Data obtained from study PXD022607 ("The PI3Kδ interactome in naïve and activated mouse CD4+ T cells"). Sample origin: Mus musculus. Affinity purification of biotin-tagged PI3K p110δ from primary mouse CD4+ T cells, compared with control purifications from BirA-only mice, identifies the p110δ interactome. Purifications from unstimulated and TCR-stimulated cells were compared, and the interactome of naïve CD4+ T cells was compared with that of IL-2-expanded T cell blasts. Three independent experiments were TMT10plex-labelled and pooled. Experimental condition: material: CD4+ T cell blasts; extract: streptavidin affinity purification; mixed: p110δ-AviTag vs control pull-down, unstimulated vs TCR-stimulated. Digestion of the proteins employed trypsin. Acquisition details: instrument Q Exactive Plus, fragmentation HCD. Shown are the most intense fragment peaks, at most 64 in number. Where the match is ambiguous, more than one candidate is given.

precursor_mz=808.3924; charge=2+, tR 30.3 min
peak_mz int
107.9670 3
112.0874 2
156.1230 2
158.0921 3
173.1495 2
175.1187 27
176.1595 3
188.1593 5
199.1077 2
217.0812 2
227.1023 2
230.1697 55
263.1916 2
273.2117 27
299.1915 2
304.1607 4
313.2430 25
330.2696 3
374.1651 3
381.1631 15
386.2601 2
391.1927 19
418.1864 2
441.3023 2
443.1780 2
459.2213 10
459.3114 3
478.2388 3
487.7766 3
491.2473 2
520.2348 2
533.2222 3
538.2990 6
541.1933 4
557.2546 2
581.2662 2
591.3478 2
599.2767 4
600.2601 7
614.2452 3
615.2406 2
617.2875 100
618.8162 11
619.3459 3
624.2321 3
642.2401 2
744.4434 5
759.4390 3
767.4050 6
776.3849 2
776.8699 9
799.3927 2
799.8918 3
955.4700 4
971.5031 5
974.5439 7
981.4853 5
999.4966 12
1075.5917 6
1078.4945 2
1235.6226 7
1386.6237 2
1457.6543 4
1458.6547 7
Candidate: [TMT6plex]-C[Trioxidation]C[Carbamidomethyl]TK[TMT6plex]PESER
Match confidence: 0.90
Modifications: a TMT 6/10/11-plex tag on the N-terminus, trioxidation on C1, carbamidomethylation on C2 and a TMT 6/10/11-plex tag on K4
Molecular formula: C58[13C]8H112N16[15N]2O24S2
Share of listed intensity explained: 67%
Bond coverage: 8 of 8
Residues whose order the peaks leave open: none
Peaks accounted for: 617.2875 (y5); 230.1697 (whole tag); 175.1187 (y1); 391.1927 (y3); 381.1631 (b1); 999.4966 (b4); 600.2601 (y5-NH3); 974.5439 (y6); 1235.6226 (y8); 1075.5917 (y7); 538.2990 (y7^2); 981.4853 (b4-H2O); 971.5031 (a4); 541.1933 (b2); 304.1607 (y2); 599.2767 (y5-H2O); 158.0921 (y1-NH3); 487.7766 (y6^2); 459.3114 (internal-TK[TMT6plex]); 614.2452 (a3); 374.1651 (y3-NH3); 619.3459 (internal-C[Carbamidomethyl]TK[TMT6plex]); 624.2321 (b3-H2O); 799.8918 (p-H2O^2 M+1); 642.2401 (b3); 227.1023 (internal-PE); 217.0812 (internal-ES); 799.3927 (p-H2O^2); 443.1780 (internal-PESE); 199.1077 (internal-PE-CO); 520.2348 (y4); 112.0874 (imm(R-NH3)); 491.2473 (b4-H2O^2); 441.3023 (internal-TK[TMT6plex]-H2O)